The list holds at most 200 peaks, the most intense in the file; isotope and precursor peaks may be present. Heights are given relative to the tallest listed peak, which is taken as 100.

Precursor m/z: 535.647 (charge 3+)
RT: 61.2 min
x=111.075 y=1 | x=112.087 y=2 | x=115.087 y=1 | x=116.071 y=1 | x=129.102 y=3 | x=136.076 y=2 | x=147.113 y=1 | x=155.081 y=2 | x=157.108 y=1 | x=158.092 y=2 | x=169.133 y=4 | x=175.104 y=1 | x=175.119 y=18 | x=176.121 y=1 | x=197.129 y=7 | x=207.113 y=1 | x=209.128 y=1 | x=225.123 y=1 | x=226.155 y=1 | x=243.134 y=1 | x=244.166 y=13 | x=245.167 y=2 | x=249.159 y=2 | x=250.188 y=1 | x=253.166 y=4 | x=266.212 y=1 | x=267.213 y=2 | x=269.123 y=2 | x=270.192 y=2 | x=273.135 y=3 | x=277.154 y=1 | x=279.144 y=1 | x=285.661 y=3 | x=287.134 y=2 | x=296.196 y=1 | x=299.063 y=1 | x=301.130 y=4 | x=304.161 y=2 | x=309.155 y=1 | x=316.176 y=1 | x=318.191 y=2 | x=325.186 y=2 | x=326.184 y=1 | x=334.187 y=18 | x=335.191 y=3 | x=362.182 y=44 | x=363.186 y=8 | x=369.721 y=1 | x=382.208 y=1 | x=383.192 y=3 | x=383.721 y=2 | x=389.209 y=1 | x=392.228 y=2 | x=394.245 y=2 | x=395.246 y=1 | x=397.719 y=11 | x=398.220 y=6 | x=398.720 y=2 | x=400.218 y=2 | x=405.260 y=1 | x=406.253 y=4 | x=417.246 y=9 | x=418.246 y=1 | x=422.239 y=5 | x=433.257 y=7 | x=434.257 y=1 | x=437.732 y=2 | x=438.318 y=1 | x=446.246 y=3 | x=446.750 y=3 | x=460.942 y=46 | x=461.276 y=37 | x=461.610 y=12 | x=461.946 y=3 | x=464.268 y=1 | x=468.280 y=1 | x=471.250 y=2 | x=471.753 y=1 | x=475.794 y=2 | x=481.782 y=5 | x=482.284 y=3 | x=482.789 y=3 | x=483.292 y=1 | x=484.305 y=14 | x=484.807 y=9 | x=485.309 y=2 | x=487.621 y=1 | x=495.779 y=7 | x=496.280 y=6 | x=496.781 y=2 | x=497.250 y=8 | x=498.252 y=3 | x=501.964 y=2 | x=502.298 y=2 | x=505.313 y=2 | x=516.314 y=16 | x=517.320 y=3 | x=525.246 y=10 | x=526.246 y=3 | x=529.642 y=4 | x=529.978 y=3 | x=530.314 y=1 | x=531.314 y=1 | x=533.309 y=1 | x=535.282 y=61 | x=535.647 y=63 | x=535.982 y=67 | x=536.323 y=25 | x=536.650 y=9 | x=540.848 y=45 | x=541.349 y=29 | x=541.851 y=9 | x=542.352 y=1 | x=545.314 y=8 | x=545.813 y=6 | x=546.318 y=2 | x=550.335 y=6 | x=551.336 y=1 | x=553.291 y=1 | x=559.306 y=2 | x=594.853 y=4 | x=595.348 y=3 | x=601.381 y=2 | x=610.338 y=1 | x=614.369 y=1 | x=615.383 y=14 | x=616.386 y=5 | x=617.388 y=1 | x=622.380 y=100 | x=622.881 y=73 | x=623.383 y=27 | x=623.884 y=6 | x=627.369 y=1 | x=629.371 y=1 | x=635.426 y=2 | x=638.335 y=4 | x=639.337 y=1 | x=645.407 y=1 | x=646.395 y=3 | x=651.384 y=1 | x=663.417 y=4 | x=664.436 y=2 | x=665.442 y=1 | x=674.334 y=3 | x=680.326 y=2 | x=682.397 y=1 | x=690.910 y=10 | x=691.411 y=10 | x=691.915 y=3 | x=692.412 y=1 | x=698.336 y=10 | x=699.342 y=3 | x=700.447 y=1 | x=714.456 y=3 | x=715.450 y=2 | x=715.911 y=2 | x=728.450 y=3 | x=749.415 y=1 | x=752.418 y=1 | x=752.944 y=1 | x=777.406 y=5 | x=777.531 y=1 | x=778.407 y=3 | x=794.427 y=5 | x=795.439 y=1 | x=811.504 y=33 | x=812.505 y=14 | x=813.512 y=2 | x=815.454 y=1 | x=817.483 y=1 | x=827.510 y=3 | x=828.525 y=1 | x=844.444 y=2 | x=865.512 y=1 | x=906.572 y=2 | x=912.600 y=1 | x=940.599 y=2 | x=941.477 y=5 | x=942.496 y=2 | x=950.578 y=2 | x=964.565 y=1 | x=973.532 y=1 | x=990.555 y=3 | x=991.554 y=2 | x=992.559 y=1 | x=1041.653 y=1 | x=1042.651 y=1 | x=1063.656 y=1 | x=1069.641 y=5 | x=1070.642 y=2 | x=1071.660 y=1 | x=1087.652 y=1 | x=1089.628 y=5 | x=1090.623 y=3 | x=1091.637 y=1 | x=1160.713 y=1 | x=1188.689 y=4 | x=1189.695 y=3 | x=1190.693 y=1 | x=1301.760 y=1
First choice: (pyro)-QLHYLRPVVVLER (0.99)
Bond coverage: 11 of 12
Observed mass: 1603.919 Da
Order not fixed by the main ion series: Q1-L2
Labelled peaks:
112.087: R-NH3 immonium
136.076: Y immonium
157.108: y1-H2O+
158.092: y1-NH3+
175.119: y1+
176.121: y1+ 13C
197.129: a2+
207.113: b2-H2O+
209.128: y3++
225.123: b2+
243.134: LE internal
249.159: YL-CO internal
270.192: LR internal
273.135: HY-CO internal
277.154: YL internal
287.134: y2-NH3+
296.196: PVV internal
301.130: HY internal
304.161: y2+
334.187: a3+
335.191: a3+ 13C
362.182: b3+
363.186: b3+ 13C
389.209: b6-NH3++
397.719: b6++
398.220: b6++ 13C
398.720: b6++ 13C2
400.218: y3-NH3+
406.253: y7++
417.246: y3+
418.246: y3+ 13C
433.257: YLR internal
434.257: YLR internal 13C
437.732: b7-NH3++
446.246: b7++
446.750: b7++ 13C
460.942: y11+++
461.276: y11+++ 13C
461.610: y11+++ 13C2
461.946: y11+++ 13C3
475.794: y8-NH3++
484.305: y8++
484.807: y8++ 13C
485.309: y8++ 13C2
495.779: b8++
496.280: b8++ 13C
496.781: b8++ 13C2
497.250: a4+
498.252: a4+ 13C
516.314: y4+
517.320: y4+ 13C
525.246: b4+
526.246: b4+ 13C
529.642: precursor-H2O+++
529.978: precursor-H2O+++ 13C
530.314: precursor-H2O+++ 13C2
535.647: precursor+++
535.982: precursor+++ 13C
540.848: y9++
541.349: y9++ 13C
541.851: y9++ 13C2
542.352: y9++ 13C3
545.314: b9++
545.813: b9++ 13C
546.318: b9++ 13C2
594.853: b10++
610.338: a5+
615.383: y5+
616.386: y5+ 13C
617.388: y5+ 13C2
622.380: y10++
622.881: y10++ 13C
623.383: y10++ 13C2
623.884: y10++ 13C3
638.335: b5+
639.337: b5+ 13C
682.397: y11-NH3++
690.910: y11++
691.411: y11++ 13C
691.915: y11++ 13C2
692.412: y11++ 13C3
714.456: y6+
715.911: b12++
777.406: b6-NH3+
778.407: b6-NH3+ 13C
794.427: b6+
811.504: y7+
812.505: y7+ 13C
813.512: y7+ 13C2
950.578: y8-NH3+
973.532: b8-NH3+
990.555: b8+
991.554: b8+ 13C
992.559: b8+ 13C2
1063.656: y9-NH3+
1089.628: b9+
1090.623: b9+ 13C
1188.689: b10+
1189.695: b10+ 13C
1190.693: b10+ 13C2

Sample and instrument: Sample organism: Homo sapiens. Sample details: strain: U2OS; treatment: hydroxyurea; time: 2 h; extract: His10-SUMO-2 conjugate purification (denaturing). The peptides come from proteins digested with trypsin. Precursor fragmentation: HCD.